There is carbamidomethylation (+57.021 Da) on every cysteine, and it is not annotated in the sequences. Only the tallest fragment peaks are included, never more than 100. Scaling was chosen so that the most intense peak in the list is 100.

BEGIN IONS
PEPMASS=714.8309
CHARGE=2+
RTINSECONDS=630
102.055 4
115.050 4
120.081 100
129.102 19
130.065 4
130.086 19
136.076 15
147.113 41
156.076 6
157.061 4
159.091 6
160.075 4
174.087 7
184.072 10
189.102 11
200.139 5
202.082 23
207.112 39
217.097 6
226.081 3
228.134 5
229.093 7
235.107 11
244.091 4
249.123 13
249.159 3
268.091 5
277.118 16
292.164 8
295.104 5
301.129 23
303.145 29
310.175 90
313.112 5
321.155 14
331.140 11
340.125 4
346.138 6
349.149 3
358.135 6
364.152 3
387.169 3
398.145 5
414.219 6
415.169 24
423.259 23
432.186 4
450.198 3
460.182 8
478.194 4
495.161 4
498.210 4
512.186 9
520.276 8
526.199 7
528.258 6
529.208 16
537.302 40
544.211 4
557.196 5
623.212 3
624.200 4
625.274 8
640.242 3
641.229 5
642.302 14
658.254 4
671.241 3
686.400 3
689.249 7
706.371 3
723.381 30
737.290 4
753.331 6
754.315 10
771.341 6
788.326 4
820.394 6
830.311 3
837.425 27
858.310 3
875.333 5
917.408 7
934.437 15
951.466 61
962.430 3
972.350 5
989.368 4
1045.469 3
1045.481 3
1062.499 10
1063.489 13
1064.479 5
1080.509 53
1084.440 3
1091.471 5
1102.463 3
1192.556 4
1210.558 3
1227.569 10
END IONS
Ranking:
  GGSFENNWNIYK (confidence 99%)
PTMs: none | Formula: C65H89N17O20 | Calculated mass: 1427.6470 Da | Precursor error: +0.2 ppm | Explained intensity: 77% | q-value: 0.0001 | Measured neutral mass: 1427.647 Da | Residues whose order the peaks leave open: none
Peak identities: 102.06 (Imm-E), 115.05 (b(2)+), 120.08 (Imm-F), 129.10 (y(1)-H2O+), 130.09 (y(1)-NH3+), 136.08 (Imm-Y), 147.11 (y(1)+), 159.09 (Imm-W), 174.09 (a(3)+), 184.07 (b(3)-H2O+), 200.14 (NI-CO internal), 202.08 (b(3)+), 207.11 (SF-CO internal), 217.10 (SF-H2O internal), 226.08 (EN-H2O internal), 228.13 (NI internal), 229.09 (NN internal), 235.11 (SF internal), 244.09 (EN internal), 249.12 (FE-CO internal), 277.12 (FE internal), 292.16 (y(2)-H2O+), 301.13 (NW internal), 310.18 (y(2)+), 321.16 (a(4)+), 331.14 (b(4)-H2O+), 340.13 (ENN-H2O internal), 346.14 (SFE-H2O internal), 349.15 (b(4)+), 358.14 (ENN internal), 364.15 (SFE internal), 415.17 (NNW internal), 423.26 (y(3)+), 450.20 (a(5)+), 460.18 (b(5)-H2O+), 478.19 (b(5)+), 520.28 (y(4)-NH3+), 528.26 (NWNI internal), 537.30 (y(4)+), 544.21 (ENNW internal), 689.25 (b(7)-NH3+), 723.38 (y(5)+), 820.39 (y(6)-NH3+), 837.43 (y(6)+), 875.33 (b(8)-NH3+), 934.44 (y(7)-NH3+), 951.47 (y(7)+), 989.37 (b(9)-NH3+), 1062.50 (y(8)-H2O+), 1063.49 (y(8)-NH3+), 1080.51 (y(8)+), 1102.46 (b(10)-NH3+), 1210.56 (y(9)-NH3+), 1227.57 (y(9)+)

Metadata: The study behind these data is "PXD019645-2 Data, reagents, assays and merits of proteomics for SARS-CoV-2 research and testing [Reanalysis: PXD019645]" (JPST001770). Proteolysis: trypsin. Mass spectrometer: Orbitrap Fusion Lumos.